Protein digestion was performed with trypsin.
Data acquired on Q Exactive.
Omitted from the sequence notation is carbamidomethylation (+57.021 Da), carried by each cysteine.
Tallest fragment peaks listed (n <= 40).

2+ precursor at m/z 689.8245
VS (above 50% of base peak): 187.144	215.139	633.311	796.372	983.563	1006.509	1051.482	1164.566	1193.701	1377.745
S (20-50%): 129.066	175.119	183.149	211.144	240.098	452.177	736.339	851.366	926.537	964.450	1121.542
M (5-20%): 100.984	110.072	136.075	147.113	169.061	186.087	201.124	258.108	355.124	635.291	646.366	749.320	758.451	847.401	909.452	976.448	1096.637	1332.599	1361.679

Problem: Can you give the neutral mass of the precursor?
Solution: 1377.634 Da, found by subtracting 1.00728 from the m/z and multiplying the difference by 2.

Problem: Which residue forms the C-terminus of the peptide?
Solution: R (arginine).

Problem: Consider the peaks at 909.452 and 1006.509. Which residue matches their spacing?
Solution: Taking the difference yields 97.057, in agreement with proline (P), residue mass 97.053.

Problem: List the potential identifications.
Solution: EQDPLYGSWQR
Posterior probability: 99%
Lower-ranked matches: none close

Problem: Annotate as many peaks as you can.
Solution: 136.075 = Imm-Y, 175.119 = y1, 240.098 = b2-H2O, 258.108 = b2, 355.124 = b3-H2O, 452.177 = b4-H2O, 633.311 = y5, 796.372 = y6, 909.452 = y7, 1006.509 = y8, 1121.542 = y9
Likely also present: TIISLDTSQMNR/2 at m/z 689.85, with 215.139 = b2, 635.291 = y5, 736.339 = y6, 851.366 = y7, 964.450 = y8, 1051.482 = y9, 1164.566 = y10